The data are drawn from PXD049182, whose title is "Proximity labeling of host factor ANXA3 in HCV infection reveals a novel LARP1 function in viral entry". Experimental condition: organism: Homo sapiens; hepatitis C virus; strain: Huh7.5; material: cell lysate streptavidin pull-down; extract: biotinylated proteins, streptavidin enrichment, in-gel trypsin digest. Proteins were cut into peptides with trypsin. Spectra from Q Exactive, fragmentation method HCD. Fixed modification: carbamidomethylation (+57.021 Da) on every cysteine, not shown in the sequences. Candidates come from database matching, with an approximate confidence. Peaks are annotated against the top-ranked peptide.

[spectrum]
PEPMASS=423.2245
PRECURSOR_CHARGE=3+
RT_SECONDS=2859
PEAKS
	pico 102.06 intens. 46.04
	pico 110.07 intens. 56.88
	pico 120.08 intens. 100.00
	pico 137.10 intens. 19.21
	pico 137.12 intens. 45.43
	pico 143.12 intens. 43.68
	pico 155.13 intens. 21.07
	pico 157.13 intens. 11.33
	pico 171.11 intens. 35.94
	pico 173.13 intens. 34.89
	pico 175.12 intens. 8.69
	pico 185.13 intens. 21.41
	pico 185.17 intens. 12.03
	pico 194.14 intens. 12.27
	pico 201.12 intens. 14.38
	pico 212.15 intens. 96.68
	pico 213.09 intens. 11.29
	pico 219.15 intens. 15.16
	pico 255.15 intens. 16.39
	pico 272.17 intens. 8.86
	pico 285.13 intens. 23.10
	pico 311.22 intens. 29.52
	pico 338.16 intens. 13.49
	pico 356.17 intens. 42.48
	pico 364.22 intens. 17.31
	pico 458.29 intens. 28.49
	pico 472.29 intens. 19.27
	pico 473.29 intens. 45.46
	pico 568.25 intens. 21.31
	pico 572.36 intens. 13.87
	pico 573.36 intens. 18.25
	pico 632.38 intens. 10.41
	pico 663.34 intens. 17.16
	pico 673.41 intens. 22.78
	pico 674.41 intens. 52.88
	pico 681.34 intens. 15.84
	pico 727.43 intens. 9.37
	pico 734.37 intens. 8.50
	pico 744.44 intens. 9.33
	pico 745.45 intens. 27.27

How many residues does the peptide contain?
Residue count: 11.

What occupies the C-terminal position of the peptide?
Lysine, written K.

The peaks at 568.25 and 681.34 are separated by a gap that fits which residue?
Observed difference: 113.09. Matching residue: leucine or isoleucine (L/I). Residue mass: 113.08.

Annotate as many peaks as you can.
imm(F) = 120.08, y2+ = 212.15, imm(H) = 110.07, imm(E) = 102.06, y1-H2O+ = 137.12, b3+ = 356.17, y3+ = 311.22, y4+ = 458.29, FH internal = 285.13, b5+ = 568.25, y1+ = 155.13, b6+ = 681.34, b3-H2O+ = 338.16, y2-H2O+ = 194.14, PD internal = 213.09

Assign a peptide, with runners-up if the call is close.
AFHPDLEFVGK[+8.0142] - 0.99

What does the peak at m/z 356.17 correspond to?
The ion observed at m/z 356.17 is b3+. It represents the first 3 residues (AFH), charge 1+.

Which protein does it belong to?
Acyl-CoA 6-desaturase (FADS2, O95864, Homo sapiens), residues 74 to 84.

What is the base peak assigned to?
The ion at m/z 120.08 is imm(F), corresponding to the immonium ion of phenylalanine.